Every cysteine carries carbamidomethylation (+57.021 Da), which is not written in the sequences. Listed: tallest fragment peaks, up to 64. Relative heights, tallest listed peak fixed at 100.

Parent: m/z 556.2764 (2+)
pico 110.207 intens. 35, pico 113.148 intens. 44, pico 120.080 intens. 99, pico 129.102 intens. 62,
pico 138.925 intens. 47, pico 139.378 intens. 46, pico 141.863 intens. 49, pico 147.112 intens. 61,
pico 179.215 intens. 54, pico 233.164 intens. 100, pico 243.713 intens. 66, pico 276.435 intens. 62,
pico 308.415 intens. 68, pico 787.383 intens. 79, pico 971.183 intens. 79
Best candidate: KM[Oxidation]NDLVTM[Oxidation]K
Certainty: 60%
Fragment annotation:
pico 110.207 intens. 35 [?], pico 113.148 intens. 44 [?], pico 120.080 intens. 99 [?], pico 129.102 intens. 62 [y1-H2O],
pico 138.925 intens. 47 [?], pico 139.378 intens. 46 [?], pico 141.863 intens. 49 [?], pico 147.112 intens. 61 [y1],
pico 179.215 intens. 54 [?], pico 233.164 intens. 100 [?], pico 243.713 intens. 66 [?], pico 276.435 intens. 62 [?],
pico 308.415 intens. 68 [?], pico 787.383 intens. 79 [?], pico 971.183 intens. 79 [?]

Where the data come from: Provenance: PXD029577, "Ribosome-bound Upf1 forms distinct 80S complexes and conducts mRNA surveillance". Derived from Saccharomyces cerevisiae. The digest was prepared with trypsin.